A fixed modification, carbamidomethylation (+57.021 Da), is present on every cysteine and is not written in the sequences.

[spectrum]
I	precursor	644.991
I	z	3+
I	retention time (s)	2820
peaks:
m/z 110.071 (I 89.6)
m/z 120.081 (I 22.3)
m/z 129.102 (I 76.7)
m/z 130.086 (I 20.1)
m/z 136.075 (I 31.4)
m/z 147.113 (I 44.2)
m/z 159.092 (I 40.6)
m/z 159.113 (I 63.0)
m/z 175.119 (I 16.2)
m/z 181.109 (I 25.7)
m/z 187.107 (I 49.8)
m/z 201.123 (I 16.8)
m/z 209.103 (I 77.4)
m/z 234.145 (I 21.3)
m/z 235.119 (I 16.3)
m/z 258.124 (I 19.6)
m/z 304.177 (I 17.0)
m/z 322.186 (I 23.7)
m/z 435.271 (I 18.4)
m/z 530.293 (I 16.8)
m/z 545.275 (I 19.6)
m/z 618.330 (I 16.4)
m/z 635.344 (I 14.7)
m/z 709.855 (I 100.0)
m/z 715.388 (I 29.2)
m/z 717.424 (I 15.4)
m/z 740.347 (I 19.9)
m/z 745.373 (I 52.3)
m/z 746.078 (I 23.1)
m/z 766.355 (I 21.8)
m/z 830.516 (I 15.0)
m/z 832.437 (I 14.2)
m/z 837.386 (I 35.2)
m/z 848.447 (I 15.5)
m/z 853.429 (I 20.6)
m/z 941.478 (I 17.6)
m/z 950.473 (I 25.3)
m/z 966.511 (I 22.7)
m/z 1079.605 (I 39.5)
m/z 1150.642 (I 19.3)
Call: SVAWAPSGNLLATCSRDK (90%)
Modifications: only the fixed ones | Elemental formula: C82H133N25O27S | Calculated monoisotopic mass: 1931.9523 Da | Explained intensity: 43%
What each peak is:
- 129.102: y1-H2O
- 130.086: y1-NH3
- 147.113: y1
- 159.092: imm(W)
- 159.113: a2
- 187.107: b2
- 709.855: y13++
- 745.373: y14++
- 766.355: y6
- 837.386: y7
- 950.473: y8

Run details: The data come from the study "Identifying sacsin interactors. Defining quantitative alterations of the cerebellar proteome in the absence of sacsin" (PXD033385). The study covers Homo sapiens and Mus musculus. Experimental condition: strain: C57BL/6; material: cerebellum; genotype: wild type; extract: whole tissue lysate (8 M urea); method: Orbitrap Exploris 480. Protease used: trypsin. The fragments were produced by HCD.